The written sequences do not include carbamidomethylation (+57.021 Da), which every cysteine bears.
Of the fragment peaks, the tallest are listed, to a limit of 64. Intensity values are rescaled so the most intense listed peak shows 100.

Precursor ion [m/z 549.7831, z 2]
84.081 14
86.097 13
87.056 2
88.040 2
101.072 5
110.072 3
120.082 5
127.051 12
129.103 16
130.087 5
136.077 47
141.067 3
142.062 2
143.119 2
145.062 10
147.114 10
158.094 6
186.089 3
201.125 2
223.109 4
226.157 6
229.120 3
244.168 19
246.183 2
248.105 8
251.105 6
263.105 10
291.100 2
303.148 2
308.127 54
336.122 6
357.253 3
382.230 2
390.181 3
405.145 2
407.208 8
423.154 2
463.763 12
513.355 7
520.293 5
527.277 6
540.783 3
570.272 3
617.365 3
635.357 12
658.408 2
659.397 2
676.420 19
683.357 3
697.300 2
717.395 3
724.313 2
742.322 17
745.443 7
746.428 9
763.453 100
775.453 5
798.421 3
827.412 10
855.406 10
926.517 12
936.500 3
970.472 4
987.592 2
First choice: [Acetyl]-FYNM[Oxidation]KLPK - 0.90
Elemental formula: C52H79N11O13S
Precursor error: -5.7 ppm
Matched intensity: 34%
Residues whose order the peaks leave open: F1-Y2, N3-K5
What each peak is: 147.114 y1, 244.168 y2, 357.253 y3, 746.428 y6, 742.322 b5, 855.406 b6, 129.103 y1-H2O, 130.087 y1-NH3, 226.157 y2-H2O, 724.313 b5-H2O, 827.412 a6, 540.783 prec-H2O^2+, 390.181 int(NM[Oxidation]K), 84.081 Imm-K-NH3, 86.097 Imm-L/I, 87.056 Imm-N, 120.082 Imm-F, 136.077 Imm-Y

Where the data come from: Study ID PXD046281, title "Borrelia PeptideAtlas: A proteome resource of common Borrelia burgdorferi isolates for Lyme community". Taxonomy: Borreliella burgdorferi. Sample conditions: run type: fraction series; strain: B31-5A4; extract: total proteome, high pH reversed-phase fractionation; fraction: fraction 1.